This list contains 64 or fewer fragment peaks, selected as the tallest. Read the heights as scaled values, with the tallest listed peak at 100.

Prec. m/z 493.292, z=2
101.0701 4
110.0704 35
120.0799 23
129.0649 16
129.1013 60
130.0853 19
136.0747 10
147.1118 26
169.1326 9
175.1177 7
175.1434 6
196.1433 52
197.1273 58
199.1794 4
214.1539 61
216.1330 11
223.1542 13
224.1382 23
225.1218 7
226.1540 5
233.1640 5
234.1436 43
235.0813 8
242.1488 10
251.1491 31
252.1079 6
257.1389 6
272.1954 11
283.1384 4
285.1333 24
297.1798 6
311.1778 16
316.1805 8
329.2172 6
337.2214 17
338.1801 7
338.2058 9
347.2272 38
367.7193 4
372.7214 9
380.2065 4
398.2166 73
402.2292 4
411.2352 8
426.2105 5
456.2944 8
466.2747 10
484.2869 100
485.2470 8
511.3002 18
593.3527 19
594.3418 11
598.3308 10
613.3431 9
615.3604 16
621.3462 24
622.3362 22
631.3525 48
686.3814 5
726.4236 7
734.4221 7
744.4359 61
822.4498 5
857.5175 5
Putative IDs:
- QILFHLSK, high, 99%
PTMs: none
Bond coverage: 7 of 7
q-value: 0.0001
Protein match: Response regulator receiver protein (Fjoh_0792, A5FLT8)
Peak annotations: 484.29 = y4 | 398.22 = int LFH | 214.15 = a2 | 744.44 = y6 | 129.10 = y1-H2O | 631.35 = y5 | 234.14 = y2 | 347.23 = y3 | 110.07 = H immonium | 251.15 = int HL | 147.11 = y1 | 621.35 = b5-H2O | 285.13 = int FH | 224.14 = b2-H2O | 120.08 = F immonium | 622.34 = b5-NH3 | 130.09 = y1-NH3 | 511.30 = int ILFH | 337.22 = b3-H2O | 311.18 = b5-H2O++ | 223.15 = int HL-CO | 216.13 = y2-H2O | 466.27 = y4-H2O | 242.15 = b2 | 613.34 = y5-H2O | 338.21 = b3-NH3 | 372.72 = y6++ | 411.24 = b7-H2O++ | 485.25 = int FHLS | 316.18 = y5++ | 338.18 = int HLS | 225.12 = b2-NH3 | 726.42 = y6-H2O | 329.22 = y3-H2O | 257.14 = int FH-CO | 857.52 = y7 | 822.45 = b7-NH3 | 101.07 = a1 | 367.72 = b6-H2O++

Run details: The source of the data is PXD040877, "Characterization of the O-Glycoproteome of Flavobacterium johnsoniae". Species sampled: Flavobacterium johnsoniae UW101. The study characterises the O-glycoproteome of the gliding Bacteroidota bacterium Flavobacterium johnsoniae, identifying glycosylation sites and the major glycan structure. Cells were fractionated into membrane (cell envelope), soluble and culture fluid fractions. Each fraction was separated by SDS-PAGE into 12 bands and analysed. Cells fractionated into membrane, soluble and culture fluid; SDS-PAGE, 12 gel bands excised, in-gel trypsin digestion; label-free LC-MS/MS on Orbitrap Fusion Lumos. Protease: trypsin. Spectra were acquired on Orbitrap Fusion Lumos.